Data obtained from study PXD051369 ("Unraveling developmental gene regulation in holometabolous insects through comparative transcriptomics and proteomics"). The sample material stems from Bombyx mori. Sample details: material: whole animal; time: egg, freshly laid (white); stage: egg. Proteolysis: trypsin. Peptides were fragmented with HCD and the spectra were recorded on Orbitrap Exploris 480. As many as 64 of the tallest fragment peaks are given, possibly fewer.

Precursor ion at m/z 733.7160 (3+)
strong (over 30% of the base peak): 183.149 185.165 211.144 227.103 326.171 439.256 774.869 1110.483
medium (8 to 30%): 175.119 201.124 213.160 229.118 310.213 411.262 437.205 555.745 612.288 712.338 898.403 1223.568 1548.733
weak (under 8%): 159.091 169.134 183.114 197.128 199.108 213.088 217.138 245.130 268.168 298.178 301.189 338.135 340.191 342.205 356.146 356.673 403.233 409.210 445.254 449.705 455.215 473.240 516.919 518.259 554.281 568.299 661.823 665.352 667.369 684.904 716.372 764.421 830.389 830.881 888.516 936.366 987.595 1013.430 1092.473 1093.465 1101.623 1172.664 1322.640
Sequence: IVPIVEPEVLPDGEH(+57.02)DLDR (prob. 90%)
Mods: carbamidomethylation on H15 | Formula: C97H155N25O33 | Theoretical neutral mass: 2198.1219 Da | Matched intensity: 86% | Bonds covered: 12 of 18 | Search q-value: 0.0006 | Neutral mass: 2198.126 Da | Residues whose order the peaks leave open: I1-V2, I4-E6, P7-E8, G13-E14, L17-D18
Matched peaks:
175.119: y1
403.233: y3
518.259: y4
712.338: y5
356.673: y5++
898.403: y7
449.705: y7++
1013.430: y8
1110.483: y9
555.745: y9++
1223.568: y10
612.288: y10++
1322.640: y11
661.823: y11++
1548.733: y13
774.869: y13++
213.160: b2
310.213: b3
1092.473: y9-H2O
1093.465: y9-NH3
830.389: y14-H2O++
830.881: y14-NH3++
185.165: a2
169.134: int VP-CO
183.149: int PI-CO
197.128: int VP
199.108: int EP-CO
201.124: int VE-CO
211.144: int PI
213.088: int PD
227.103: int EP
229.118: int VE
326.171: int VEP
338.135: int EPE-H2O
342.205: int IVE
356.146: int EPE
439.256: int PIVE
455.215: int VEPE
665.352: int PIVEPE